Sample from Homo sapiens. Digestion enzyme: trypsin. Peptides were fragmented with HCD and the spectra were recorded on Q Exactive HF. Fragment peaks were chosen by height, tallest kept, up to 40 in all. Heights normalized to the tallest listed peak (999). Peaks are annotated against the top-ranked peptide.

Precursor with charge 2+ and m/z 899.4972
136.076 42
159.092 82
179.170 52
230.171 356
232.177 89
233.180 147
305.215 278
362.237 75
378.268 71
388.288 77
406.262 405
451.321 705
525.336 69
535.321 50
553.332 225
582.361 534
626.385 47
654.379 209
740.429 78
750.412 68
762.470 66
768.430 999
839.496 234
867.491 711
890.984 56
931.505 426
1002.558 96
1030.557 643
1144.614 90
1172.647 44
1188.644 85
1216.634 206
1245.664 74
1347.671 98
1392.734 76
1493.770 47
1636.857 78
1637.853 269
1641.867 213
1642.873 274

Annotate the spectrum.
[(136.076, "immonium Y"), (159.092, "immonium W"), (305.215, "tag ion"), (378.268, "a1"), (406.262, "b1"), (451.321, "y1"), (525.336, "a2"), (535.321, "b2-H2O"), (553.332, "b2"), (582.361, "y2"), (626.385, "a3"), (654.379, "b3"), (740.429, "a4"), (750.412, "b4-H2O"), (768.430, "b4"), (839.496, "a5"), (867.491, "b5"), (890.984, "parent-NH3++"), (931.505, "y4"), (1002.558, "a6"), (1030.557, "b6"), (1144.614, "y6"), (1188.644, "a7"), (1216.634, "b7"), (1245.664, "y7"), (1347.671, "b8"), (1392.734, "y8")]

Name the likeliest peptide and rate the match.
[TMTpro]-TFTNVYWMK[TMTpro], firm, 99%

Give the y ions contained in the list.
y1, y2, y4, y6, y7 and y8.